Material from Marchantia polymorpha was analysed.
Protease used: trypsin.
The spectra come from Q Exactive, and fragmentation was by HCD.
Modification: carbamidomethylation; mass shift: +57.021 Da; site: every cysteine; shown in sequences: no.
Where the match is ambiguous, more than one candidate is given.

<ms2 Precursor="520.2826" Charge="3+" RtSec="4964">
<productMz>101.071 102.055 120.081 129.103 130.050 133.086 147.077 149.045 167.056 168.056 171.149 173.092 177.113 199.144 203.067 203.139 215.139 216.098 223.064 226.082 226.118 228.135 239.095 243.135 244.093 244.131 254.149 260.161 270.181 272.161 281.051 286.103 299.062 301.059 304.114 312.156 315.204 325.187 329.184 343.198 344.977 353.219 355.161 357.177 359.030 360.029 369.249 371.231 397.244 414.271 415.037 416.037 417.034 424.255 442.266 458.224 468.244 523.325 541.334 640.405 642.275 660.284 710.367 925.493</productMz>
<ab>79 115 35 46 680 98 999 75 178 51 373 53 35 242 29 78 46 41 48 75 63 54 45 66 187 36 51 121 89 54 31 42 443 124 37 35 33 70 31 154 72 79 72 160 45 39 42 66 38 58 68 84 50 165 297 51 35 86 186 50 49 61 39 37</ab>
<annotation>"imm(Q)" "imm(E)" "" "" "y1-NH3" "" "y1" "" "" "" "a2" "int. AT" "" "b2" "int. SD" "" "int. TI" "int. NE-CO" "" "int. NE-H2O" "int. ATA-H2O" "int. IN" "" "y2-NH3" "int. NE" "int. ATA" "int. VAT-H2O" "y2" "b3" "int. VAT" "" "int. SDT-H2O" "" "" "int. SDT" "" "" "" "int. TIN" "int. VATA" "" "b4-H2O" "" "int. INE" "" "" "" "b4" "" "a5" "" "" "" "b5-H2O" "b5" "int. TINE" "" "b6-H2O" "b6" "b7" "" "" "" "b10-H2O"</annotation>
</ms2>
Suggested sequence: VVATAVVSDTINEIQ (confidence 99%)
Chemical formula: C67H115N17O25; Theoretical neutral mass: 1557.8250 Da; Precursor error: +0.6 ppm; Share of listed intensity explained: 70%; Neutral mass: 1557.826 Da; Residues whose order the peaks leave open: S8-E13